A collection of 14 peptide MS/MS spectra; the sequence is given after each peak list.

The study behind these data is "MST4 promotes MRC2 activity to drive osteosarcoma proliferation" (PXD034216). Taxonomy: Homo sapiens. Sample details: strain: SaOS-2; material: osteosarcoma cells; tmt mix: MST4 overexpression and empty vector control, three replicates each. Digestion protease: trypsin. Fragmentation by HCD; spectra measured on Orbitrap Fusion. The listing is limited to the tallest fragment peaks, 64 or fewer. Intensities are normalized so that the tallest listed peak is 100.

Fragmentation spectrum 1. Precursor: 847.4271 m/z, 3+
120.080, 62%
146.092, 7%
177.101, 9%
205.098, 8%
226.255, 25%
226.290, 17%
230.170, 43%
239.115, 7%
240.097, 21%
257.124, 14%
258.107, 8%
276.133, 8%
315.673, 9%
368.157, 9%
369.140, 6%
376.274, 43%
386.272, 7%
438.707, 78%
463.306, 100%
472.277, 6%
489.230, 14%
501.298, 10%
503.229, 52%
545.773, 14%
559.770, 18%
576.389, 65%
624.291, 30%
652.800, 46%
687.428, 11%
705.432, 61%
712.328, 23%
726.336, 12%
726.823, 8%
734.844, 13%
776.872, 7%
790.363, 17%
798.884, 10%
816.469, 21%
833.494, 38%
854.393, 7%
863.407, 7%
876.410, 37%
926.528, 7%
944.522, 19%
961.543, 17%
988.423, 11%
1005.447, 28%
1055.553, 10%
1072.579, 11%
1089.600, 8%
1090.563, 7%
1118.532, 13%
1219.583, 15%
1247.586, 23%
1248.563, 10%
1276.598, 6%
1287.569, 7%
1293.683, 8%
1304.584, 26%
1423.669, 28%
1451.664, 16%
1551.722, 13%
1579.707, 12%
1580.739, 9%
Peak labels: y1 at 376.274; y2 at 463.306; y3 at 576.389; y4 at 705.432; y5 at 833.494; y6 at 961.543; y7 at 1089.600; y9 at 1293.683; b1 at 386.272; b2 at 501.298; b3^2 at 315.673; b5 at 876.410; b5^2 at 438.707; b6 at 1005.447; b6^2 at 503.229; b7 at 1118.532; b7^2 at 559.770; b8 at 1247.586; b8^2 at 624.291; b9 at 1304.584; b9^2 at 652.800; b10 at 1451.664; b10^2 at 726.336; b11 at 1579.707; b11^2 at 790.363; b12^2 at 854.393; y4-H2O at 687.428; y5-NH3 at 816.469; y6-NH3 at 944.522; y6-H2O^2 at 472.277; y7-NH3 at 1072.579; b6-NH3 at 988.423; b9-NH3 at 1287.569; a8 at 1219.583; a9 at 1276.598; a10 at 1423.669; a11 at 1551.722; internal-GF-CO at 177.101; internal-GF at 205.098; internal-QE-H2O at 240.097; internal-QQ at 257.124; internal-QE at 258.107; internal-FQ at 276.133; immonium F at 120.080; tag ion at 230.170
Possible sequences:
1. (+229.16)-RDEMDELEGFQQQELSK(+229.16) (0.99)
PTMs: a TMT 6/10/11-plex tag on the N-terminus and a TMT 6/10/11-plex tag on K17
Calculated mass: 2539.2630 Da
Error: -1.4 ppm
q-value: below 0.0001
Protein: Golgin subfamily A member 1 (GOLGA1, Q92805)
Residues: 167-183
Taxon: Homo sapiens
Order not fixed by the main ion series: M4-D5

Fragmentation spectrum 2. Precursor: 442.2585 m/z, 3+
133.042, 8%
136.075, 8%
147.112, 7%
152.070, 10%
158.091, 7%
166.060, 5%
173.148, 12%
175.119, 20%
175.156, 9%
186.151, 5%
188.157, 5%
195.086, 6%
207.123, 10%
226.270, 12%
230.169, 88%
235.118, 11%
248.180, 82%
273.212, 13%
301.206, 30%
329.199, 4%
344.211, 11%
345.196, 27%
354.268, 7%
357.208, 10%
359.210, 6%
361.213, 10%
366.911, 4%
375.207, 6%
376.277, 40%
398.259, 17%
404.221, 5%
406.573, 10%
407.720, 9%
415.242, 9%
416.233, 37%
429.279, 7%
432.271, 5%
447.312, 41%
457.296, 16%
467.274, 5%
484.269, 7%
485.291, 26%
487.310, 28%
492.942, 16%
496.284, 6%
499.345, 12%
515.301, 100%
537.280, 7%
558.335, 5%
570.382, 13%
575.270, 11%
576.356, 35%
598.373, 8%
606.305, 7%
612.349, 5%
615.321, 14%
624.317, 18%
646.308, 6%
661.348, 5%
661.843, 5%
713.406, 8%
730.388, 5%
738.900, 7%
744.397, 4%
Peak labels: y1 at 376.277; y2 at 447.312; y3 at 576.356; y4 at 713.406; y4^2 at 357.208; b1 at 359.210; b2 at 416.233; b3 at 515.301; b4 at 612.349; b5^2 at 375.207; y3-H2O at 558.335; a3 at 487.310; tag ion at 230.169
Possible sequences:
1. (+229.16)-EGVPHEAK(+229.16) (0.99)
PTMs: a TMT 6/10/11-plex tag on the N-terminus and a TMT 6/10/11-plex tag on K8
Calculated mass: 1323.7552 Da
Error: -1.2 ppm
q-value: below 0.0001
Protein: Zinc finger FYVE domain-containing protein 1 (ZFYVE1, Q9HBF4)
Residues: 449-456
Taxon: Homo sapiens
Order not fixed by the main ion series: none

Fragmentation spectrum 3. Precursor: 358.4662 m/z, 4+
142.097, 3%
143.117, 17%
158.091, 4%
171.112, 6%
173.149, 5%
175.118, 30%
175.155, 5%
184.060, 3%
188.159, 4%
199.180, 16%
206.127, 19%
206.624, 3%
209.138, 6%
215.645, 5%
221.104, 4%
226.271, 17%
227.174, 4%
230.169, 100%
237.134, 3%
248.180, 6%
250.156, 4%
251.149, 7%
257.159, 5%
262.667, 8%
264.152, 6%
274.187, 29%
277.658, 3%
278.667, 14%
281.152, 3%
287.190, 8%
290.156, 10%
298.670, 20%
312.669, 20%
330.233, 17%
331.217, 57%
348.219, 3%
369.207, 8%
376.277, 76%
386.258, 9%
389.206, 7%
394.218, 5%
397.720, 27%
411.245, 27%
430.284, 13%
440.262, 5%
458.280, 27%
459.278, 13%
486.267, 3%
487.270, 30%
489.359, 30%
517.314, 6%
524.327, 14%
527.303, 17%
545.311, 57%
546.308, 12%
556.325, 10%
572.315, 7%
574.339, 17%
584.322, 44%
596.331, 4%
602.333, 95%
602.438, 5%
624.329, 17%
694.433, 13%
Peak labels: y1 at 175.118; y2 at 274.187; y3 at 411.245; y3^2 at 206.127; y4 at 524.327; y4^2 at 262.667; y6 at 694.433; b2 at 487.270; b3 at 624.329; b3^2 at 312.669; b4^2 at 369.207; b5^2 at 397.720; y1-NH3 at 158.091; y2-NH3 at 257.159; y3-NH3 at 394.218; b5-NH3^2 at 389.206; a1 at 331.217; a2 at 459.278; a3 at 596.331; tag ion at 230.169
Possible sequences:
1. (+229.16)-EQHLGLLHVR (0.99)
PTMs: a TMT 6/10/11-plex tag on the N-terminus
Calculated mass: 1429.8357 Da
Error: +0.0 ppm
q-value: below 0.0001
Protein: Microtubule-actin cross-linking factor 1, isoforms 6/7 (MACF1, O94854)
Residues: 518-527
Taxon: Homo sapiens
Order not fixed by the main ion series: E1-Q2

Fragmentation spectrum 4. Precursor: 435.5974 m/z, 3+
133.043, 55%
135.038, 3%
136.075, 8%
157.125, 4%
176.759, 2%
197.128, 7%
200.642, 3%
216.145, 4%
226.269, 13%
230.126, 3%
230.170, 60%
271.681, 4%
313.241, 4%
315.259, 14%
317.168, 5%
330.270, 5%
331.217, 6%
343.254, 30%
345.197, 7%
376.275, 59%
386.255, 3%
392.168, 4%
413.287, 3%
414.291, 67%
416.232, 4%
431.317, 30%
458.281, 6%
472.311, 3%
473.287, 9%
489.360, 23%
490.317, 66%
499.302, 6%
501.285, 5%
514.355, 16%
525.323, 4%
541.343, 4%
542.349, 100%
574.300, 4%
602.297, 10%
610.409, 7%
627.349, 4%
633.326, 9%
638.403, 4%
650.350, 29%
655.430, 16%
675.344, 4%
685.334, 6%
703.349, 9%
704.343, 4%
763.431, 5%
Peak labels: y1 at 376.275; y2 at 490.317; y3 at 650.350; y4 at 763.431; b1 at 343.254; b2 at 414.291; b3 at 542.349; b4 at 655.430; y2-H2O at 472.311; y2-NH3 at 473.287; y3-NH3 at 633.326; y3-NH3^2 at 317.168; b3-NH3 at 525.323; b4-NH3 at 638.403; a1 at 315.259; a3 at 514.355; immonium C(cam) at 133.043; tag ion at 230.170
Possible sequences:
1. (+229.16)-IAQLC(+57.02)NK(+229.16) (0.99)
PTMs: a TMT 6/10/11-plex tag on the N-terminus, carbamidomethylation on C5 and a TMT 6/10/11-plex tag on K7
Calculated mass: 1303.7688 Da
Error: +1.2 ppm
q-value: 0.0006
Protein: Trifunctional purine biosynthetic protein adenosine-3 (GART, P22102)
Residues: 502-508
Taxon: Homo sapiens
Order not fixed by the main ion series: none

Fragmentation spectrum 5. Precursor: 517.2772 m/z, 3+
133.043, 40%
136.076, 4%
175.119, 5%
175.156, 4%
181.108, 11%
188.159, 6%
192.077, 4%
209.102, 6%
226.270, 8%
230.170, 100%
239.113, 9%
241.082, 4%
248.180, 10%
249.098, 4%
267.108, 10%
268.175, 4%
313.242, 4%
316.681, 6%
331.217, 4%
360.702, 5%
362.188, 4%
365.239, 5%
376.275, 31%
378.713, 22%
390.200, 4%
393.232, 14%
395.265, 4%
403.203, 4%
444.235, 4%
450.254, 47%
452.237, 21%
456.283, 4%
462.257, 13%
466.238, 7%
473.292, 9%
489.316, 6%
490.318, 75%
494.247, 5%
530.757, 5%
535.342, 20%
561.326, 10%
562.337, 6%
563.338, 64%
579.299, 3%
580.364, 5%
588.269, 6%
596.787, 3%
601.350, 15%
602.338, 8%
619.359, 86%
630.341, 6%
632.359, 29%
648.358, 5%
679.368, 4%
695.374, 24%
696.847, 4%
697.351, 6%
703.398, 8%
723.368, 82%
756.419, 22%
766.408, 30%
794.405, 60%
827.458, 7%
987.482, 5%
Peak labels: y1 at 376.275; y2 at 490.318; y3 at 619.359; y4 at 756.419; y4^2 at 378.713; y5 at 827.458; y6 at 987.482; y6^2 at 494.247; y8^2 at 579.299; b1 at 393.232; b2 at 450.254; b3 at 563.338; b4 at 723.368; b5 at 794.405; b6^2 at 466.238; b7^2 at 530.757; y2-NH3 at 473.292; y3-H2O at 601.350; y3-NH3 at 602.338; a1 at 365.239; a3 at 535.342; a4 at 695.374; a5 at 766.408; internal-AH-CO at 181.108; internal-AH at 209.102; internal-HE-CO at 239.113; internal-HE-H2O at 249.098; internal-HE at 267.108; immonium C(cam) at 133.043; immonium Y at 136.076; tag ion at 230.170
Possible sequences:
1. (+229.16)-YGIC(+57.02)AHENK(+229.16) (0.99)
PTMs: a TMT 6/10/11-plex tag on the N-terminus, carbamidomethylation on C4 and a TMT 6/10/11-plex tag on K9
Calculated mass: 1548.8124 Da
Error: -1.7 ppm
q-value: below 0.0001
Protein: Palmitoyltransferase ZDHHC13 (ZDHHC13, Q8IUH4)
Residues: 25-33
Taxon: Homo sapiens
Order not fixed by the main ion series: none

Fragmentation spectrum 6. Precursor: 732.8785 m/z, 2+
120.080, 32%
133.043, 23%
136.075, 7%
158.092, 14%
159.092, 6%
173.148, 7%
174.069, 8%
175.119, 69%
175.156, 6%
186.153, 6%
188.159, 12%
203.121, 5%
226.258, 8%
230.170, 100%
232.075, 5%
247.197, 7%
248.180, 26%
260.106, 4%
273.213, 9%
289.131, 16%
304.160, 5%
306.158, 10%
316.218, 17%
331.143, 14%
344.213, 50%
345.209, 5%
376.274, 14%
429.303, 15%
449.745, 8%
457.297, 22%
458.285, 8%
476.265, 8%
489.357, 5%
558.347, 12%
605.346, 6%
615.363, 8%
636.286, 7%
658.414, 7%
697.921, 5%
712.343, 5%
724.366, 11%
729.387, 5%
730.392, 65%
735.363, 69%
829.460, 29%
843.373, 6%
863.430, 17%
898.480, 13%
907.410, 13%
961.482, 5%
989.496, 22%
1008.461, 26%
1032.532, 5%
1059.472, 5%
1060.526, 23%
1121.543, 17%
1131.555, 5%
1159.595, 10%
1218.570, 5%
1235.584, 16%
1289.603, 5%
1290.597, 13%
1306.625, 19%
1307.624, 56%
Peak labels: y1 at 175.119; y2 at 306.158; y4 at 476.265; y6 at 735.363; y8 at 907.410; y9 at 1008.461; y10 at 1121.543; b1 at 344.213; b2 at 457.297; b3 at 558.347; b4 at 615.363; b5 at 730.392; b6 at 829.460; b7 at 989.496; b8 at 1060.526; b9 at 1159.595; y1-NH3 at 158.092; y2-NH3 at 289.131; a1 at 316.218; a2 at 429.303; a8 at 1032.532; parent-NH3^2 at 724.366; internal-C(+57.02)A at 232.075; internal-VC(+57.02) at 260.106; internal-VC(+57.02)A at 331.143; immonium C(cam) at 133.043; tag ion at 230.170
Possible sequences:
1. (+229.16)-NLTGDVC(+57.02)AVMR (0.99)
PTMs: a TMT 6/10/11-plex tag on the N-terminus and carbamidomethylation on C7
Calculated mass: 1463.7428 Da
Error: -0.2 ppm
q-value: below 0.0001
Protein: SWI/SNF complex subunit SMARCC1 (SMARCC1, Q92922)
Residues: 514-524
Taxon: Homo sapiens
Order not fixed by the main ion series: none

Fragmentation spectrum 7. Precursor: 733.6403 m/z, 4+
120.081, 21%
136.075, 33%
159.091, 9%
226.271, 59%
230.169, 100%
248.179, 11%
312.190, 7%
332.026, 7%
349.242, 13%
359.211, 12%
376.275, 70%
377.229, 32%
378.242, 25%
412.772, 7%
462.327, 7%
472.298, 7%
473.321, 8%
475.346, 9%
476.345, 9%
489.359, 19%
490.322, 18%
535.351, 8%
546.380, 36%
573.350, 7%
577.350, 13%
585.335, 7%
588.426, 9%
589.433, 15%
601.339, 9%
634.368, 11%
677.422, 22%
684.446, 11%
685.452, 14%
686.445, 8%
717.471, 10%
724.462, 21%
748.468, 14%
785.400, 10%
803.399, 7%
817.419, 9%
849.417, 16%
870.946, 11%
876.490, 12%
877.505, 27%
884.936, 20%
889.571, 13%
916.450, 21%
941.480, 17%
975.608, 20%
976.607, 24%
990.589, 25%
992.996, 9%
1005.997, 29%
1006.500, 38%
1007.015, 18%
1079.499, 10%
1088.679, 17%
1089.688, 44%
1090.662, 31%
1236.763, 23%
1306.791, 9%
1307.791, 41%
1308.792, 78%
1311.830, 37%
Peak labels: y1 at 376.275; y2 at 489.359; y3 at 546.380; y4 at 677.422; b1 at 359.211; b2 at 472.298; b3 at 601.339; b12^2 at 785.400; b13^2 at 849.417; b14^2 at 884.936; b15^2 at 941.480; b16^2 at 1005.997; a3 at 573.350; tag ion at 230.169; b16^2 M+1 at 1006.500
Possible sequences:
1. (+229.16)-EIEMASEERPPAQALEIMMGLK(+229.16) (0.99)
PTMs: a TMT 6/10/11-plex tag on the N-terminus and a TMT 6/10/11-plex tag on K22
Calculated mass: 2930.5321 Da
Error: -0.0 ppm
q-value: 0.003
Protein: Microtubule-associated protein 4 (MAP4, P27816)
Residues: 225-246
Taxon: Homo sapiens
Order not fixed by the main ion series: M4-A12, I17-M18

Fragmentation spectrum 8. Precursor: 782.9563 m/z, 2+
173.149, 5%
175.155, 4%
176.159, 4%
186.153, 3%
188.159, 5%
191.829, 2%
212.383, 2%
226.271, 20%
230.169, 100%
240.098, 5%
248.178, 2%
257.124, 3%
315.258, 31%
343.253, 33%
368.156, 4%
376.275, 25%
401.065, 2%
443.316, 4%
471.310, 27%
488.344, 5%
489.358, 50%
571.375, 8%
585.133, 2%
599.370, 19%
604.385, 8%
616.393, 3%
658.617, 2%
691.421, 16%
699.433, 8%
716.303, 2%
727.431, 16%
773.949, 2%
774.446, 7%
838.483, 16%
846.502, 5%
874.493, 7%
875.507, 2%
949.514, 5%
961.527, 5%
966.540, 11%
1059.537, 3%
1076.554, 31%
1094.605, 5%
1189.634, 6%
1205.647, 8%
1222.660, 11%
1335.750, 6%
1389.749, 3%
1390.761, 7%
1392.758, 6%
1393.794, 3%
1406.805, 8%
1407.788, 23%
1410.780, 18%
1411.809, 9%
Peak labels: y1 at 376.275; y2 at 489.358; y3 at 604.385; y4 at 691.421; y5 at 838.483; y6 at 966.540; y7 at 1094.605; y8 at 1222.660; b1 at 343.253; b2 at 471.310; b3 at 599.370; b4 at 727.431; b5 at 874.493; b6 at 961.527; b7 at 1076.554; b8 at 1189.634; y6-NH3 at 949.514; y8-NH3 at 1205.647; b7-NH3 at 1059.537; a1 at 315.258; a2 at 443.316; a3 at 571.375; a4 at 699.433; a5 at 846.502; parent-H2O^2 at 773.949; parent-NH3^2 at 774.446; internal-QQ at 257.124; tag ion at 230.169
Possible sequences:
1. (+229.16)-IQQQFSDLK(+229.16) (0.99)
PTMs: a TMT 6/10/11-plex tag on the N-terminus and a TMT 6/10/11-plex tag on K9
Calculated mass: 1563.9026 Da
Error: -2.9 ppm
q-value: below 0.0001
Protein: Pre-mRNA-processing factor 6 (PRPF6, O94906)
Residues: 138-146
Taxon: Homo sapiens
Order not fixed by the main ion series: none

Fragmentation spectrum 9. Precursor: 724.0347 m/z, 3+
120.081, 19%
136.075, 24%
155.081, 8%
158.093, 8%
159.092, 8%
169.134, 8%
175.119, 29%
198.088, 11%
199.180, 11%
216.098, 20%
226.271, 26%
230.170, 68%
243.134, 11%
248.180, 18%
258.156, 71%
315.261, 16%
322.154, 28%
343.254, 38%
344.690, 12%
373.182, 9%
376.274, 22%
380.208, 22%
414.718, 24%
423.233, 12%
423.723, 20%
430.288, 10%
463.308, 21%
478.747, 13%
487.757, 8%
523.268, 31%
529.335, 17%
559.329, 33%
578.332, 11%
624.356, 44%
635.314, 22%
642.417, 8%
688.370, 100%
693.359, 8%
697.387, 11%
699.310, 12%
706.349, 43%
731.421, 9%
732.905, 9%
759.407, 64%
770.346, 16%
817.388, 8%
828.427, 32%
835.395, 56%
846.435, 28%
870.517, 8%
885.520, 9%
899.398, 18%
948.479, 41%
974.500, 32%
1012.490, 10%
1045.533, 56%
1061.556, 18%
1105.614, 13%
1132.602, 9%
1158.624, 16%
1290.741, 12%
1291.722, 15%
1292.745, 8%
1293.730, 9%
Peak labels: y1 at 175.119; y2 at 322.154; y5 at 699.310; y6 at 770.346; y7 at 899.398; y8 at 1012.490; y12^2 at 706.349; b1 at 343.254; b2 at 430.288; b3 at 559.329; b4 at 688.370; b5 at 759.407; b6 at 846.435; b7 at 974.500; b8 at 1045.533; b9 at 1158.624; y1-NH3 at 158.093; y2-CH4SO at 258.156; y3-CH4SO at 373.182; y5-CH4SO at 635.314; y7-CH4SO at 835.395; y8-CH4SO at 948.479; y9-CH4SO at 1061.556; y10-CH4SO at 1132.602; b6-H2O at 828.427; a1 at 315.261; internal-SQ-H2O at 198.088; internal-SQ at 216.098; internal-IE at 243.134; immonium Y at 136.075; tag ion at 230.170
Possible sequences:
1. (+229.16)-LSEEASQALIEAYVDM(+15.99)R (0.99)
PTMs: a TMT 6/10/11-plex tag on the N-terminus and oxidation on M16
Calculated mass: 2169.0826 Da
Error: -0.2 ppm
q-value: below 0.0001
Protein: DNA replication licensing factor MCM4 (MCM4, P33991)
Residues: 702-718
Taxon: Homo sapiens
Order not fixed by the main ion series: Y13-D15

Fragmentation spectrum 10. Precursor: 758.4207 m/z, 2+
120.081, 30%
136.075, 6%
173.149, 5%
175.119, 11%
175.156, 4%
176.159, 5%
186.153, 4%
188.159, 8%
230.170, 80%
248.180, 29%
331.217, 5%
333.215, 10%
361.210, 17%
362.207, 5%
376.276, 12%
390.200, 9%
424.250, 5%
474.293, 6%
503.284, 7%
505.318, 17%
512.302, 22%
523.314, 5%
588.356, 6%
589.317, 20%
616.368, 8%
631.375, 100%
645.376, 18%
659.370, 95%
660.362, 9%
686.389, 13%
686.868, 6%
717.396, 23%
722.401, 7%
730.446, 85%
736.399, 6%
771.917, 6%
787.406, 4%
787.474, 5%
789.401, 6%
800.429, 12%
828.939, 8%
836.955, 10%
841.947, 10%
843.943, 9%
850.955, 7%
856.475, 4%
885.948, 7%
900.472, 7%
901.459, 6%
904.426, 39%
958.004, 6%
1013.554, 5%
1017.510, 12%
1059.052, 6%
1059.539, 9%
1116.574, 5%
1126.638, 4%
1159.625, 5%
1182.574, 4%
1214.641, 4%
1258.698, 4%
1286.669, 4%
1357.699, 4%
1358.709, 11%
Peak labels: y1 at 175.119; y9 at 900.472; y10 at 1013.554; y11 at 1126.638; b1 at 390.200; b2 at 503.284; b3 at 616.368; a1 at 362.207; tag ion at 230.170
Possible sequences:
1. (+229.16)-C(+57.02)LIIGAGPC(+57.02)GLR (0.90)
PTMs: a TMT 6/10/11-plex tag on the N-terminus, carbamidomethylation on C1 and carbamidomethylation on C9
Calculated mass: 1514.8264 Da
Error: +0.3 ppm
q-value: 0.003
Protein: [F-actin]-monooxygenase MICAL3 (MICAL3, Q7RTP6)
Residues: 89-100
Taxon: Homo sapiens
Order not fixed by the main ion series: I4-L11

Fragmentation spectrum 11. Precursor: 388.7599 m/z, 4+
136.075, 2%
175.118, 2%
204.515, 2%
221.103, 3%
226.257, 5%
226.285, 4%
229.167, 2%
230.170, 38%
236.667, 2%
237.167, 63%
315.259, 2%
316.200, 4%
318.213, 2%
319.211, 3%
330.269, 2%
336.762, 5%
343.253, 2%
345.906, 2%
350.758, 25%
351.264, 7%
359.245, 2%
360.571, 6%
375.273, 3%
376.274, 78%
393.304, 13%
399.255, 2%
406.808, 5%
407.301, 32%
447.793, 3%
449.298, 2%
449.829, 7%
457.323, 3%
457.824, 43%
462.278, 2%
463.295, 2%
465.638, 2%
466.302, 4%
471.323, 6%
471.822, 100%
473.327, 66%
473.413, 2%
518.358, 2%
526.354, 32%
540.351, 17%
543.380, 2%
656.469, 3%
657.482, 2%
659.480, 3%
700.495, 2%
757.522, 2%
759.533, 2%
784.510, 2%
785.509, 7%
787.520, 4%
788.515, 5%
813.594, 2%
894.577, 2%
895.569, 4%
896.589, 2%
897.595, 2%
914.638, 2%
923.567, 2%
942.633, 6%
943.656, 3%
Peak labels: y1 at 376.274; y2 at 473.327; y2^2 at 237.167; b1 at 343.253; b2^2 at 350.758; b3 at 813.594; b3^2 at 407.301; b4 at 942.633; b4^2 at 471.822; b5^2 at 540.351; b5^3 at 360.571; y1-NH3 at 359.245; a1 at 315.259; a4 at 914.638; tag ion at 230.170
Possible sequences:
1. (+229.16)-LK(+229.16)LEHPK(+229.16) (0.99)
PTMs: a TMT 6/10/11-plex tag on the N-terminus, a TMT 6/10/11-plex tag on K2 and a TMT 6/10/11-plex tag on K7
Calculated mass: 1551.0117 Da
Error: -0.8 ppm
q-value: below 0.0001
Protein: [Pyruvate dehydrogenase [acetyl-transferring]]-phosphatase 1, mitochondrial (PDP1, Q9P0J1)
Residues: 325-331
Taxon: Homo sapiens
Order not fixed by the main ion series: none

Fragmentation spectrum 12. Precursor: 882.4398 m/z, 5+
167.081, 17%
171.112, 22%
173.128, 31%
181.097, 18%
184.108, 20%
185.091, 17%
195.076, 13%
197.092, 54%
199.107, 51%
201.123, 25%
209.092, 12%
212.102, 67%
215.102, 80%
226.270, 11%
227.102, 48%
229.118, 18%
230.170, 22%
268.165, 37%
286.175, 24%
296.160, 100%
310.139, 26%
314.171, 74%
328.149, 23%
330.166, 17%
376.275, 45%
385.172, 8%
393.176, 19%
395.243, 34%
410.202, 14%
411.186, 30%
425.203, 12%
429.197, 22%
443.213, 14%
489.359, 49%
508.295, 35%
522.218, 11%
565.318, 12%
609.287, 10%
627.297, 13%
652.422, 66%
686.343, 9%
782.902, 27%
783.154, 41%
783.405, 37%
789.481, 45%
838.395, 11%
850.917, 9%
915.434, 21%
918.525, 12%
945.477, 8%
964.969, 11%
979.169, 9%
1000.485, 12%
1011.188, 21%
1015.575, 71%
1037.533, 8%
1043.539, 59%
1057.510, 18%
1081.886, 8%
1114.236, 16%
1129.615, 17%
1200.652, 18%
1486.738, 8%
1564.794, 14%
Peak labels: y1 at 376.275; y2 at 489.359; y3 at 652.422; y4 at 789.481; y4^2 at 395.243; y5 at 918.525; y6 at 1015.575; y6^2 at 508.295; y7 at 1129.615; y7^2 at 565.318; y8 at 1200.652; y22^3 at 1011.188; y23^2 at 1564.794; y23^3 at 1043.539; b2 at 215.102; b3 at 314.171; b4 at 443.213; b2-H2O at 197.092; b3-H2O at 296.160; b4-H2O at 425.203; a3 at 286.175; internal-VA at 171.112; internal-TV-CO at 173.128; internal-TP-H2O at 181.097; internal-PN-CO at 184.108; internal-TP at 199.107; internal-TV at 201.123; internal-EP-H2O at 209.092; internal-PN at 212.102; internal-EP at 227.102; internal-VE at 229.118; internal-PET-H2O at 310.139; internal-PET at 328.149; internal-TVE at 330.166; internal-PTPN at 410.202; internal-PETT at 429.197; internal-PETTPT at 627.297; tag ion at 230.170
Possible sequences:
1. (+42.01)-ATVEPETTPTPNPPTTEEEK(+229.16)TESNQEVANPEHYIK(+229.16) (0.90)
PTMs: acetylation on the N-terminus, a TMT 6/10/11-plex tag on K20 and a TMT 6/10/11-plex tag on K35
Calculated mass: 4407.1647 Da
Error: -0.5 ppm
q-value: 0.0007
Protein: Eukaryotic translation initiation factor 4E (EIF4E, P06730)
Residues: 2-36
Taxon: Homo sapiens
Order not fixed by the main ion series: A1-T2, P5-N12, P14-V27

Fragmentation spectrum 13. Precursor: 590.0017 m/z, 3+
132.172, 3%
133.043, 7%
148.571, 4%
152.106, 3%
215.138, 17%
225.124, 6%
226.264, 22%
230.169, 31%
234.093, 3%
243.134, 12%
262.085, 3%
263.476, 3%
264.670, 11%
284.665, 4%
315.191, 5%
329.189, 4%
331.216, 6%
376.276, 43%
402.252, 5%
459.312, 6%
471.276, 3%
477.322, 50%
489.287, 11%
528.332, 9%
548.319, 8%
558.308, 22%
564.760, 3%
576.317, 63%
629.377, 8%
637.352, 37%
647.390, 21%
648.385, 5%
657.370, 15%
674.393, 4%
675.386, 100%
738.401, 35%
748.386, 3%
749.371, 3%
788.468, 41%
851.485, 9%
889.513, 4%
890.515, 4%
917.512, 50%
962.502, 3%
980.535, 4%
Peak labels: y1 at 376.276; y2 at 477.322; y3 at 637.352; y4 at 738.401; y5 at 851.485; y6 at 980.535; b1 at 331.216; b2 at 402.252; b3 at 489.287; b4 at 576.317; b5 at 675.386; b6 at 788.468; b7 at 917.512; y2-H2O at 459.312; b3-H2O at 471.276; b4-H2O at 558.308; b5-H2O at 657.370; a4 at 548.319; a5 at 647.390; a7 at 889.513; internal-LT at 215.138; internal-IE-H2O at 225.124; internal-IE at 243.134; internal-TC(+57.02) at 262.085; immonium C(cam) at 133.043; tag ion at 230.169; a7 M+1 at 890.515
Possible sequences:
1. (+229.16)-TASSVIELTC(+57.02)TK(+229.16) (0.99)
PTMs: a TMT 6/10/11-plex tag on the N-terminus, carbamidomethylation on C10 and a TMT 6/10/11-plex tag on K12
Calculated mass: 1766.9854 Da
Error: -1.2 ppm
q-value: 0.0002
Protein: Cation-independent mannose-6-phosphate receptor (IGF2R, P11717)
Residues: 2087-2098
Taxon: Homo sapiens
Order not fixed by the main ion series: none

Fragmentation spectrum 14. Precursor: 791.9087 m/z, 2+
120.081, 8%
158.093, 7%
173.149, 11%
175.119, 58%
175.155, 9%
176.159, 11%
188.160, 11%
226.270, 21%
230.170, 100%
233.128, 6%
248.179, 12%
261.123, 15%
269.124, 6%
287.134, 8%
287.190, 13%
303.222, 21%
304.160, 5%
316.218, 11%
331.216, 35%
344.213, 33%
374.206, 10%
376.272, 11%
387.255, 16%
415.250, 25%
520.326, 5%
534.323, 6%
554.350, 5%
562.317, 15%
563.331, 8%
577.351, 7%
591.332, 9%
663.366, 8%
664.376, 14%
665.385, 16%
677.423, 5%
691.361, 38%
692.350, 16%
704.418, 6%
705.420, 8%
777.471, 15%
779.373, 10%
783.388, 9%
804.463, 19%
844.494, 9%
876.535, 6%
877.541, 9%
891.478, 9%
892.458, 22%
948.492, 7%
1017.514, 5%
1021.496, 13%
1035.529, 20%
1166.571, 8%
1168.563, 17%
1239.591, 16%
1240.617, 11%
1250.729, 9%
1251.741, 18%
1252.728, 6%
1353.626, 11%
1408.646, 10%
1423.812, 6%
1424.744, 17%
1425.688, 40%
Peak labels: y1 at 175.119; y2 at 304.160; y7 at 779.373; y8 at 892.458; y9 at 1021.496; y10 at 1168.563; y11 at 1239.591; b1 at 344.213; b2 at 415.250; b3 at 562.317; b4 at 691.361; b6 at 891.478; b7 at 948.492; b8 at 1035.529; b9 at 1166.571; y1-NH3 at 158.093; y2-NH3 at 287.134; b8-H2O at 1017.514; a1 at 316.218; a2 at 387.255; a3 at 534.323; a4 at 663.366; parent-NH3^2 at 783.388; immonium F at 120.081; tag ion at 230.170
Possible sequences:
1. (+229.16)-NAFEISGSMIER (0.99)
PTMs: a TMT 6/10/11-plex tag on the N-terminus
Calculated mass: 1581.8024 Da
Error: +0.3 ppm
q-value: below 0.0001
Protein: Rho guanine nucleotide exchange factor 7 (ARHGEF7, Q14155)
Residues: 544-555
Taxon: Homo sapiens
Order not fixed by the main ion series: none